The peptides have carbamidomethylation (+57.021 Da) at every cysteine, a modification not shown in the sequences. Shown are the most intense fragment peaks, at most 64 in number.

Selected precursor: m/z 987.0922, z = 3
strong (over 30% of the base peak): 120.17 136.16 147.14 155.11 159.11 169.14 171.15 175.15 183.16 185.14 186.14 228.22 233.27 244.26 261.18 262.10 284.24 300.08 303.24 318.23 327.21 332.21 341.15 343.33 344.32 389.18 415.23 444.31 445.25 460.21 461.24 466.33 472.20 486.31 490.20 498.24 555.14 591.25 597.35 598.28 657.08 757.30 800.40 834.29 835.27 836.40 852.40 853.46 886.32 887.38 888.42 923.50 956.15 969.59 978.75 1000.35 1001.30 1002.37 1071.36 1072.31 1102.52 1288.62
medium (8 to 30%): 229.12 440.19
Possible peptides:
  GPYATFNTPYQAMFNANANECMYQR - near certain, 99%
Mods: only the fixed ones
Calculated monoisotopic mass: 2958.2524 Da
Error: +0.8 ppm
Share of listed intensity explained: 32%
Organism: Salmonella phage
Precursor neutral mass: 2958.255 Da
Ion assignments: F immonium (120.17); Y immonium (136.16); b2 (155.11); y1 (175.15); y2 (303.24); b3 (318.23); b4 (389.18); y3 (466.33); b5 (490.20); y4 (597.35); y5 (757.30); b8 or b15++ (852.40); y6 (886.32); y7 (1000.35); y8 (1071.36); y8 isotope (1072.31)

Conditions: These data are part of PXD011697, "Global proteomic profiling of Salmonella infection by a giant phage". Sample origin: Salmonella phage SPN3US. Conditions of this sample: material: cells; medium: M9CA medium with glucose. Proteolysis was carried out with trypsin. For these measurements the instrument was Orbitrap Fusion Lumos. Fragments were measured at unit resolution, so match them within 0.5 m/z.